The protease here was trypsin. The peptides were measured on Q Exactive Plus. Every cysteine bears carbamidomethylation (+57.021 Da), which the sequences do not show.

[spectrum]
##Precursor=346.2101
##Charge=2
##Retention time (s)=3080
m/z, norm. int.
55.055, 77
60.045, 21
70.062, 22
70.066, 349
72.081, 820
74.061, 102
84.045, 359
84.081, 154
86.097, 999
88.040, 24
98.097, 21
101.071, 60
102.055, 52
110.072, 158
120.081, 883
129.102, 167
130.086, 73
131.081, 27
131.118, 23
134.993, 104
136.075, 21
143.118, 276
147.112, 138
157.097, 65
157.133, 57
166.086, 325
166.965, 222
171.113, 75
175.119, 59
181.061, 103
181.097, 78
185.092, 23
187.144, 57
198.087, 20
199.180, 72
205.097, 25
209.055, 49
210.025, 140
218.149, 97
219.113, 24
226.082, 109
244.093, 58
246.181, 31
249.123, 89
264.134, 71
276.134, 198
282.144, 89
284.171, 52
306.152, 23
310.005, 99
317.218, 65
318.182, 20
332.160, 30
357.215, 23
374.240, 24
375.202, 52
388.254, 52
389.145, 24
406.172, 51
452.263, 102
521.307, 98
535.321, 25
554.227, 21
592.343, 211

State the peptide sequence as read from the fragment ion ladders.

The precursor sits at m/z 346.2101 with charge 2+, so the neutral mass is 690.406 Da.

Beginning at water plus a proton (19.018), read the y ions from the C-terminus:
y1 147.112: +128.094 = K
y2 218.149: +71.037 = A
y3 317.218: +99.069 = V
y4 388.254: +71.036 = A
y5 535.321: +147.067 = F
y6 592.343: +57.022 = G
Remainder from the last y ion to MH+: 99.07 = V

b-ion series, N-terminus onward, starting at 1.007 (a proton):
b? 157.097: +156.090 = maybe R, or G + V; order not shown
b? 375.202: +218.105 = maybe A + F; order not shown
Step from the final b ion to the whole peptide (MH+ - H2O): 298.20 = a gap (residues unknown)

The spectrum matches VGFAVAK, whose calculated mass is 690.406 Da.

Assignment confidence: firm, 99%
Assigned peaks:
72.081 → immonium V
84.081 → immonium K-17
120.081 → immonium F
129.102 → a2
130.086 → y1-17
147.112 → y1
157.097 → b2
218.149 → y2
276.134 → int(GFA)
317.218 → y3
318.182 → int(FAV)
375.202 → b4
388.254 → y4
535.321 → y5
592.343 → y6